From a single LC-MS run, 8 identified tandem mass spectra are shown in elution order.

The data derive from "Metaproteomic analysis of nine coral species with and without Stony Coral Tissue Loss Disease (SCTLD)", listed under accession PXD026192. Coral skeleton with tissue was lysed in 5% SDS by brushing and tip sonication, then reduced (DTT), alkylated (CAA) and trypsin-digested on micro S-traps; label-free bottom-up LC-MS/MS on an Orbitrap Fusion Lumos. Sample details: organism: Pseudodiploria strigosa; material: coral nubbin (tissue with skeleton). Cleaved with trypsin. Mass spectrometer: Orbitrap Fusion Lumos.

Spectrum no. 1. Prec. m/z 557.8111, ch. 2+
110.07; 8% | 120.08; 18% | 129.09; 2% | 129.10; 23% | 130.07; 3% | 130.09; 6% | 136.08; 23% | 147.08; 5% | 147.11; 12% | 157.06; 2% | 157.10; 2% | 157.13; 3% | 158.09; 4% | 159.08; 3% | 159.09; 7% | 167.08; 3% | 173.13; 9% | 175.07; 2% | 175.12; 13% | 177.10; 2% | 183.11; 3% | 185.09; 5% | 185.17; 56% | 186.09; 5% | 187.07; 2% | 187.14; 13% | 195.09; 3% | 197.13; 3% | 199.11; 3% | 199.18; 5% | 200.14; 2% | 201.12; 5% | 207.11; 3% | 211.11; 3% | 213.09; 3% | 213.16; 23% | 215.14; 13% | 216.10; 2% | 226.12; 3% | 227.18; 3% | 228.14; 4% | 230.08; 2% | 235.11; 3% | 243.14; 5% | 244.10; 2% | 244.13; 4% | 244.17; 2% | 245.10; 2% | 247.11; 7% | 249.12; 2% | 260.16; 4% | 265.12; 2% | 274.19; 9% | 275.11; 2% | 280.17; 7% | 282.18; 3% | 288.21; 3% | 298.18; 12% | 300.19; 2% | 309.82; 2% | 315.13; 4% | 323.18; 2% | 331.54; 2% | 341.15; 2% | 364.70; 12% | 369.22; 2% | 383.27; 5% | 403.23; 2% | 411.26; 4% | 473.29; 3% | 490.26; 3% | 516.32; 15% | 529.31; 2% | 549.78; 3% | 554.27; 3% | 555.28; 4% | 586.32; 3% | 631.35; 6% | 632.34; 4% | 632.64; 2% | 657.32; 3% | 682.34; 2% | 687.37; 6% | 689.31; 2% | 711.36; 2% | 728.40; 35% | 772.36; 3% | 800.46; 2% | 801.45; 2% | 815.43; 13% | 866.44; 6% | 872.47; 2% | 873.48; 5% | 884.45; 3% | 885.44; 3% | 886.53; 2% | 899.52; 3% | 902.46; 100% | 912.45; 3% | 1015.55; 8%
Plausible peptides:
1. VLSSPDLEVR (near certain, 99%)
Bonds covered: 9 of 9
Precursor neutral mass: 1113.608 Da
Residues whose order the peaks leave open: none
Assignments:
  147.08 internal SS-CO
  157.06 internal SS-H2O
  157.10 internal SP-CO
  158.09 y1-NH3+
  167.08 internal SP-H2O
  173.13 internal LS-CO
  175.07 internal SS
  175.12 y1+
  183.11 internal LS-H2O
  185.09 internal SP
  185.17 a2+
  201.12 internal LS
  213.09 internal PD
  213.16 b2+
  215.14 internal LE-CO
  243.14 internal LE
  274.19 y2+
  282.18 b3-H2O+
  300.19 b3+
  364.70 y6++
  369.22 b4-H2O+
  403.23 y3+
  516.32 y4+
  631.35 y5+
  728.40 y6+
  815.43 y7+
  884.45 y8-H2O+
  885.44 y8-NH3+
  902.46 y8+
  1015.55 y9+

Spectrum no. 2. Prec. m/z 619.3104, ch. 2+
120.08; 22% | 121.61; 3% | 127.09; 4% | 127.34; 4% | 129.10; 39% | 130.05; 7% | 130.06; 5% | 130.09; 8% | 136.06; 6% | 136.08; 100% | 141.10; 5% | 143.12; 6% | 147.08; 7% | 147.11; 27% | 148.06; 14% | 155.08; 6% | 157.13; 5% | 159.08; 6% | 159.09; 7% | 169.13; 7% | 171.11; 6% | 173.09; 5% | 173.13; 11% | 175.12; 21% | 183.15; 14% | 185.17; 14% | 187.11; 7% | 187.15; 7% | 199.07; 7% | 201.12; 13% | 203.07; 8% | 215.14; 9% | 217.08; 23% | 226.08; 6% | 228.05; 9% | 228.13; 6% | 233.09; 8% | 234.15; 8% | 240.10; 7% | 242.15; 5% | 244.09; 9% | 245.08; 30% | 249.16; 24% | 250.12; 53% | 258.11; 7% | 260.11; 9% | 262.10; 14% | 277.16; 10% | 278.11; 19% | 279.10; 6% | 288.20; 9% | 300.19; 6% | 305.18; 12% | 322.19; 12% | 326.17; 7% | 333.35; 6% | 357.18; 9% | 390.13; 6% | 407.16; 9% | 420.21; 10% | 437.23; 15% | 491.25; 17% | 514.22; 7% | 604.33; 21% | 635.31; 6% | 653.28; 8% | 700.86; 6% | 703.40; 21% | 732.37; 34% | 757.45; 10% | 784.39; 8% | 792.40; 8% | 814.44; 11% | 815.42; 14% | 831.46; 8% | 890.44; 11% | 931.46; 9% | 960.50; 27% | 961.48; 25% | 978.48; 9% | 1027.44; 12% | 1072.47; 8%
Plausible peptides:
1. NYEQVLADASK (near certain, 99%)
Bonds covered: 9 of 10
Precursor neutral mass: 1236.606 Da
Residues whose order the peaks leave open: N1-Y2
Assignments:
  129.10 y1-H2O+
  130.09 y1-NH3+
  136.08 imm. Y
  147.11 y1+
  234.15 y2+
  250.12 a2+
  258.11 internal ADA
  260.11 b2-H2O+
  278.11 b2+
  305.18 y3+
  357.18 internal EQV
  390.13 b3-NH3+
  407.16 b3+
  420.21 y4+
  491.25 y5+
  604.33 y6+
  703.40 y7+
  831.46 y8+
  960.50 y9+

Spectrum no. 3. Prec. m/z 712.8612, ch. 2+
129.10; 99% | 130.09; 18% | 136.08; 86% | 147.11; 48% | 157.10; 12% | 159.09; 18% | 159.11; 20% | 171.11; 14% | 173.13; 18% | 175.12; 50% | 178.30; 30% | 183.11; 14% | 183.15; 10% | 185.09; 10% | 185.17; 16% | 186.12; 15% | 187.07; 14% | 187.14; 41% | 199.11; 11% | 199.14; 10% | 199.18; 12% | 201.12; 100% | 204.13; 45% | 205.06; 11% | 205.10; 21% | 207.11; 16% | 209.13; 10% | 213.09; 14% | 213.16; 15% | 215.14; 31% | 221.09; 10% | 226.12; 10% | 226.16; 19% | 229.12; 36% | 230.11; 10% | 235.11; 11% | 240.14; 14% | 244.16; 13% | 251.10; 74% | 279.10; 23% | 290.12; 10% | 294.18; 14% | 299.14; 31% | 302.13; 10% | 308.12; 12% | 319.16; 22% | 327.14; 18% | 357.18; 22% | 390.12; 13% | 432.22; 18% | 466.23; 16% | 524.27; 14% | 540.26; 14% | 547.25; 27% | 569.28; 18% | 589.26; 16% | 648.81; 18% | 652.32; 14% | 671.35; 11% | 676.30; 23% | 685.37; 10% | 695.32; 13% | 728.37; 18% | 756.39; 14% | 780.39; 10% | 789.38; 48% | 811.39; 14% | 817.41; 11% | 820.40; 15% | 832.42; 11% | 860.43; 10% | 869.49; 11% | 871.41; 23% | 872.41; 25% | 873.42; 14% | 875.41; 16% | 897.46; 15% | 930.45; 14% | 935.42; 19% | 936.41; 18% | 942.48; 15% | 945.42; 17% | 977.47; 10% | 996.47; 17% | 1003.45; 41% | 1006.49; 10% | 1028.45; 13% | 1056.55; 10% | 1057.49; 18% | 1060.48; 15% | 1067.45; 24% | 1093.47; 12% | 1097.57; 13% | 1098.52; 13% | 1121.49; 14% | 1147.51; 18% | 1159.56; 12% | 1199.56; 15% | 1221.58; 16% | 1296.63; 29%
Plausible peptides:
1. KPTGNFQSVFDGK (near certain, 99%)
Bonds covered: 10 of 12
Precursor neutral mass: 1423.708 Da
Residues whose order the peaks leave open: G4-F6
Assignments:
  129.10 y1-H2O+
  130.09 y1-NH3+
  147.11 y1+
  186.12 y2-H2O+
  204.13 y2+
  209.13 b2-NH3+
  226.16 b2+
  302.13 y3-NH3+
  319.16 y3+
  466.23 y4+
  648.81 y12++
  652.32 y6+
  780.39 y7+
  860.43 b8+
  942.48 b9-NH3+
  1098.52 y10+
  1199.56 y11+
  1221.58 b11+
  1296.63 y12+

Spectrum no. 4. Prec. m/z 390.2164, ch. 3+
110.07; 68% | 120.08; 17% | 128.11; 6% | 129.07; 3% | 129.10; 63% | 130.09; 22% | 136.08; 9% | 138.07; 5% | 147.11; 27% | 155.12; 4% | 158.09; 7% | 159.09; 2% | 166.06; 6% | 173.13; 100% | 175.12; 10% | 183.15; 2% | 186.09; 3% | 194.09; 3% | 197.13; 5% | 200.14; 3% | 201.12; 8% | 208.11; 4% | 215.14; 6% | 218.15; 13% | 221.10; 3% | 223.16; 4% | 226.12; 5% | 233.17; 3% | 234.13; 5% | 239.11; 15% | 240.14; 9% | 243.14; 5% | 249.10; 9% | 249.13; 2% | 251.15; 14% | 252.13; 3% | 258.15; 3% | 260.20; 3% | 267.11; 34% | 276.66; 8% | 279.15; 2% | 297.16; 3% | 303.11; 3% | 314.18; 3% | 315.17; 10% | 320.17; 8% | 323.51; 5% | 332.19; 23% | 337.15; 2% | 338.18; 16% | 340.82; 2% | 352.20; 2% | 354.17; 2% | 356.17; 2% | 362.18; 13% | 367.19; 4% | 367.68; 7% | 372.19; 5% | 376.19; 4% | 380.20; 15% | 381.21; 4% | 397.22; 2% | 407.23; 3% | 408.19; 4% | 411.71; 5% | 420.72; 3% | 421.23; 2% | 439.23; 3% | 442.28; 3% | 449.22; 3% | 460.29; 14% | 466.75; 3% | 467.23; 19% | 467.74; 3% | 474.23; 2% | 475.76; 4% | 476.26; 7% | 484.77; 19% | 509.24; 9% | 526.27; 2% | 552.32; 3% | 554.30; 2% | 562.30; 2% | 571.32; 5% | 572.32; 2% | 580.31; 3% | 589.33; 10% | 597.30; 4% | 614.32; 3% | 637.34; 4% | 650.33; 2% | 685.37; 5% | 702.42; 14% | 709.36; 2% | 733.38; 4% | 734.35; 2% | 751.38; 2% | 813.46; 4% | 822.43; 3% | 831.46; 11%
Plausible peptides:
1. SLHEIEKNAK (near certain, 99%)
Bonds covered: 8 of 9
Precursor neutral mass: 1167.627 Da
Residues whose order the peaks leave open: S1-L2
Assignments:
  110.07 imm. H
  129.10 y1-H2O+
  130.09 y1-NH3+
  147.11 y1+
  158.09 internal NA-CO
  173.13 a2+
  186.09 internal NA
  200.14 y2-H2O+
  201.12 b2+
  215.14 internal EI-CO
  218.15 y2+
  223.16 internal LH-CO
  239.11 internal HE-CO
  240.14 internal EK-H2O
  243.14 internal EI
  249.10 internal HE-H2O
  251.15 internal LH
  258.15 internal EK
  267.11 internal HE
  314.18 y3-H2O+
  315.17 y3-NH3+
  320.17 b3-H2O+
  323.51 y8+++
  332.19 y3+
  338.18 b3+
  362.18 internal LHE-H2O
  380.20 internal LHE
  407.23 y7-H2O++
  439.23 a4+
  442.28 y4-H2O+
  449.22 b4-H2O+
  460.29 y4+
  467.23 b4+
  467.74 b8-NH3++
  475.76 y8-H2O++
  476.26 b8++
  484.77 y8++
  509.24 internal HEIE
  552.32 a5+
  562.30 b5-H2O+
  571.32 y5-H2O+
  572.32 y5-NH3+
  580.31 b5+
  589.33 y5+
  702.42 y6+
  709.36 b6+
  813.46 y7-H2O+
  831.46 y7+

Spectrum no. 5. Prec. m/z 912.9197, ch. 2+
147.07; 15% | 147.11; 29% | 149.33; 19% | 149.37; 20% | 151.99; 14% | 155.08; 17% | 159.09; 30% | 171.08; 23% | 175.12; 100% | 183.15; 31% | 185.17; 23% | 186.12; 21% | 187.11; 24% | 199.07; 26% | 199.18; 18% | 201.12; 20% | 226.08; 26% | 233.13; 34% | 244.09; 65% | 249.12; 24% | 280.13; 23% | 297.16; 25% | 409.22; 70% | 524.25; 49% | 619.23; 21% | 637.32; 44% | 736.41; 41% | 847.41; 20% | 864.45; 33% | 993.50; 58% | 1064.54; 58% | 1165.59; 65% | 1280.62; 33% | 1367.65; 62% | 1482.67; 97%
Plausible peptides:
1. ENVDSDTAEQVIDSFR (near certain, 99%)
Bonds covered: 13 of 15
Precursor neutral mass: 1823.825 Da
Residues whose order the peaks leave open: E1-N2, S14-F15
Assignments:
  175.12 y1+
  226.08 b2-H2O+
  244.09 b2+
  409.22 y3+
  524.25 y4+
  637.32 y5+
  736.41 y6+
  864.45 y7+
  993.50 y8+
  1064.54 y9+
  1165.59 y10+
  1280.62 y11+
  1367.65 y12+
  1482.67 y13+

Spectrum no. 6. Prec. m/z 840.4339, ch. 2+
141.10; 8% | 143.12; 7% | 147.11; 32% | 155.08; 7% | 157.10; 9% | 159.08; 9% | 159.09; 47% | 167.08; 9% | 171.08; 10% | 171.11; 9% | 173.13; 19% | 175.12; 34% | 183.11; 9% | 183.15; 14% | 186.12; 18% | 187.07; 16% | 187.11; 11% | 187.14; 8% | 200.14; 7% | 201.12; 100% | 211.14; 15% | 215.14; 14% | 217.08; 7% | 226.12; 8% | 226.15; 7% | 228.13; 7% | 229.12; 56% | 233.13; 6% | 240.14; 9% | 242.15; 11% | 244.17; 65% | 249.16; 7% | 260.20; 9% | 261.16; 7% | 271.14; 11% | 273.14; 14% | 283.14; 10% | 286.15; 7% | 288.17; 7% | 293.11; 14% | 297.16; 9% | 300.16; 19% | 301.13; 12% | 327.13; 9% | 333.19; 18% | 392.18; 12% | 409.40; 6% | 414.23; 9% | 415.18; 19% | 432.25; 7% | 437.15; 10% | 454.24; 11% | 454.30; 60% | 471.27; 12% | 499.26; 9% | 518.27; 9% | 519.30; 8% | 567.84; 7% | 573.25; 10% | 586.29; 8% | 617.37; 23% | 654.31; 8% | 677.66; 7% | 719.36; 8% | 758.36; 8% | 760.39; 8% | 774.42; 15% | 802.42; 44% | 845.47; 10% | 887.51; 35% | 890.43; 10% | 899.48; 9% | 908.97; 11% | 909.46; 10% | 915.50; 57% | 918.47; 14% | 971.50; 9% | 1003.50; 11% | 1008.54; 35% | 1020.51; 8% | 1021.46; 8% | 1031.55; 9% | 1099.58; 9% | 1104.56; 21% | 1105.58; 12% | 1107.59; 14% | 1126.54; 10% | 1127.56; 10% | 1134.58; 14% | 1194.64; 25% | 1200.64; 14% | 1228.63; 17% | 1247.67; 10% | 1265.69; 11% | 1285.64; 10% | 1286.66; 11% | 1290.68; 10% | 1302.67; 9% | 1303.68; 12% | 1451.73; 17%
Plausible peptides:
1. DIADASVYEVYPLPK (near certain, 99%)
Bonds covered: 11 of 14
Precursor neutral mass: 1678.853 Da
Residues whose order the peaks leave open: D1-I2, E9-V10, P12-L13
Assignments:
  147.11 y1+
  201.12 a2+
  226.15 y2-H2O+
  229.12 b2+
  244.17 y2+
  300.16 b3+
  392.18 internal VYE
  414.23 y7-H2O++
  415.18 b4+
  454.30 y4+
  573.25 b6+
  617.37 y5+
  654.31 b7-H2O+
  845.47 y7+
  1008.54 y8+
  1107.59 y9+
  1194.64 y10+
  1247.67 y11-H2O+
  1265.69 y11+
  1451.73 y13+

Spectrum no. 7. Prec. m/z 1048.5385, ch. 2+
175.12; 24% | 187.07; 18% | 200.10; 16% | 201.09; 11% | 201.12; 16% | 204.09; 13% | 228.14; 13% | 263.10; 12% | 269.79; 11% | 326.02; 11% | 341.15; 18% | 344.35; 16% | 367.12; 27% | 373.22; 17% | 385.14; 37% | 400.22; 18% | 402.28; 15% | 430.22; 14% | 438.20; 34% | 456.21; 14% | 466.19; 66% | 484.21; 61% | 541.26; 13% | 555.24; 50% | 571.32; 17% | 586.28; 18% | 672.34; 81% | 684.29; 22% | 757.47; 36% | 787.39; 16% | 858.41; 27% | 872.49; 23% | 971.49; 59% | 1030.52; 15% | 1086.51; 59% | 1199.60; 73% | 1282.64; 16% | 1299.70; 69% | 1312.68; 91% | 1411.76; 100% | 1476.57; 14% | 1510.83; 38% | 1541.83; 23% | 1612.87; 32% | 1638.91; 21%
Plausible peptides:
1. (pyro)-QADSVAELGEQIDNLQRVK (very likely, 90%)
Bonds covered: 8 of 18
Precursor neutral mass: 2095.062 Da
Residues whose order the peaks leave open: Q1-S4, G9-I12, N14-Q16, R17-K19
Assignments:
  367.12 b4-H2O+
  385.14 b4+
  402.28 y3+
  456.21 a5+
  466.19 b5-H2O+
  484.21 b5+
  555.24 b6+
  684.29 b7+
  757.47 y6+
  872.49 y7+
  1299.70 y11+
  1541.83 y13+
  1612.87 y14+

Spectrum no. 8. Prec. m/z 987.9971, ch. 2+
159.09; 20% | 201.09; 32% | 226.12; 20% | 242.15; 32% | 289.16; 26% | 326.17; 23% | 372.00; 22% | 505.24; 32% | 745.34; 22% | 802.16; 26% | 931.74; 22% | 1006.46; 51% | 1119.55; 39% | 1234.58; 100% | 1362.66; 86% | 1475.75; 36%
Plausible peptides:
1. GLAEEIKDLMEQISEGGR (very likely, 90%)
Bonds covered: 8 of 17
Precursor neutral mass: 1973.980 Da
Residues whose order the peaks leave open: G1-A3, M10-I13, S14-E15, G16-R18
Assignments:
  201.09 internal AE
  242.15 b3+
  289.16 y3+
  505.24 y5+
  1006.46 y9+
  1119.55 y10+
  1234.58 y11+
  1362.66 y12+
  1475.75 y13+